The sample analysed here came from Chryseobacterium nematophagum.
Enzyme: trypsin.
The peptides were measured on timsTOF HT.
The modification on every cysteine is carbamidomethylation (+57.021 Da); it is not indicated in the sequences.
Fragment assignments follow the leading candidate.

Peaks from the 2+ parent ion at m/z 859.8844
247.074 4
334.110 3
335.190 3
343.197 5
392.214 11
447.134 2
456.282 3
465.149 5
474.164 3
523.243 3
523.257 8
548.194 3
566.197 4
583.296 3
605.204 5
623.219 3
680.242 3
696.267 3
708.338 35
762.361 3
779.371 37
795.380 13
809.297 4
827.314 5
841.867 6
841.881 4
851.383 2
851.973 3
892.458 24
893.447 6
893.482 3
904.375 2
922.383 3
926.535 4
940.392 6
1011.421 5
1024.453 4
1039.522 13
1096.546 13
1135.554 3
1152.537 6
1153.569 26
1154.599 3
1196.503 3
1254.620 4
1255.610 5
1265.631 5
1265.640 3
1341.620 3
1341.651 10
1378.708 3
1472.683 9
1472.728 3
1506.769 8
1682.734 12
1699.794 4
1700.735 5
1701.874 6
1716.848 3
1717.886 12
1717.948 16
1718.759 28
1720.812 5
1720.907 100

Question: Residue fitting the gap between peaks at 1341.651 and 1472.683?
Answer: gap=131.032; residue=methionine (M); residue mass=131.040

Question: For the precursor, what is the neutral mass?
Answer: 1717.754 Da; that is (m/z − 1.00728) times 2.

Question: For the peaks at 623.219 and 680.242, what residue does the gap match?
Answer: A difference of 57.023 is observed; it matches glycine (G), residue mass 57.021.

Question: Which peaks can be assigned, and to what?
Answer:
247.07,b2
334.11,internal-DMS
335.19,y3
392.21,y4
447.13,b4-H2O
465.15,b4
523.26,y5
548.19,b5-H2O
566.20,b5
605.20,b6-H2O
623.22,b6
680.24,b7
708.34,y7
779.37,y8
809.30,b8-H2O
827.31,b8
851.38,prec-NH3 2+
892.46,y9
922.38,b9-H2O
940.39,b9
1011.42,b10
1039.52,y10
1096.55,y11
1135.55,y12-H2O
1153.57,y12
1196.50,b12
1254.62,y13
1341.65,y14
1472.68,y15
1718.76,prec

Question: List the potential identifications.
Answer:
* MDMSTGGFLAGQMGSTK | 0.99

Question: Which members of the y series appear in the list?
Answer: y3, y4, y5, y7, y8, y9, y10, y11, y12, y13, y14 and y15.